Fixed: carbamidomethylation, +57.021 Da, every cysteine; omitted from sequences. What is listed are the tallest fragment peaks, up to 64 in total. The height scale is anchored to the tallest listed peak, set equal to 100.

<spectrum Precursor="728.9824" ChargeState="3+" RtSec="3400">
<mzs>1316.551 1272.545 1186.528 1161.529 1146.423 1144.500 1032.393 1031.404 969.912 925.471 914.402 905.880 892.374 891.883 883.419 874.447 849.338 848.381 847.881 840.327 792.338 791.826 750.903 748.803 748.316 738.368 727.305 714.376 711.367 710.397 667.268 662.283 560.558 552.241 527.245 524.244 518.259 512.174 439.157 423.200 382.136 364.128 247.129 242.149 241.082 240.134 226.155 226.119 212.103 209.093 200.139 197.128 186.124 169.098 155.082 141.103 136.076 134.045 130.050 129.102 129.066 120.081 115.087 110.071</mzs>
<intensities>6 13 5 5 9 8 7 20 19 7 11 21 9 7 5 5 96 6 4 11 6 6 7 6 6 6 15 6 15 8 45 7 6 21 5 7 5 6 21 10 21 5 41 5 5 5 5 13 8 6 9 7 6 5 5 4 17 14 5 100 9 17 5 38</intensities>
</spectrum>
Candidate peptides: {"DEHGIDPTGTYHGDSDLQLD": "99%"}
Theoretical neutral mass: 2183.9243 Da | Error: +0.5 ppm | Explained intensity: 50% | From protein: Tubulin beta chain (TUBB, P07437) | Organism: Homo sapiens | Measured neutral mass: 2183.925 Da
Peak labels:
110.071 imm H
134.045 y1
136.076 imm Y
242.149 int LQ
247.129 y2
364.128 b3-H2O
382.136 b3
423.200 int HGID
439.157 b4
524.244 a5
552.241 b5
662.283 b12^2
667.268 b6
748.316 b14^2
791.826 b15^2
840.327 b16-H2O^2
849.338 b16^2
905.880 b17^2
969.912 b18^2
1144.500 y10-H2O

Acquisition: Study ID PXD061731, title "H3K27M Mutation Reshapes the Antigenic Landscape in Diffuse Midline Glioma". Organism: Homo sapiens. Conditions of this sample: strain: BT245; material: cells; genotype: H3K27M knockout (mutant H3F3A allele disrupted); health: diffuse midline glioma, H3K27-altered; treatment: untreated; medium: tumour stem medium; extract: HLA class I immunoprecipitation (W6/32). The peptides went into the measurement without being digested by a protease. Note that the data were acquired on Orbitrap Exploris 480 with HCD fragmentation.